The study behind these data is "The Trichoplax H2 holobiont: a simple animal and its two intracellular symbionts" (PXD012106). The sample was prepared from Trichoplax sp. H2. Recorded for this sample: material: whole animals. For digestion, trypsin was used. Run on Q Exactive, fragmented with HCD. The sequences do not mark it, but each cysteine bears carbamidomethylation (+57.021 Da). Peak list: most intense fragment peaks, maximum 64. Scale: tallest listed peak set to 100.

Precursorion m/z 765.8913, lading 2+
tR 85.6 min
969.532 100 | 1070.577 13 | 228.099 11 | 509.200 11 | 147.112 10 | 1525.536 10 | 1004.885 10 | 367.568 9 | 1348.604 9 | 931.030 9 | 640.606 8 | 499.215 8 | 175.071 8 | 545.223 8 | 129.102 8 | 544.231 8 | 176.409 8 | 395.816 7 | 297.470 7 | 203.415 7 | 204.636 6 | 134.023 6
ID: SSANTTPIASNGPSVK
Assignment confidence: 0.90
Mods: none
Precursor error: -0.3 ppm
Matched intensity: 59%
Cleavages seen: 4 of 15
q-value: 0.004
From protein: HTH La-type RNA-binding domain-containing protein (TRIADDRAFT_56647, B3RYR2)
Neutral mass: 1529.768 Da
Residues whose order the peaks leave open: A3-T5, P7-V15
Fragment ions:
y1	147.112
y10	969.532
y11	1070.577
b2	175.071
y1-18	129.102
b3-18	228.099
b6-18	544.231
b6-17	545.223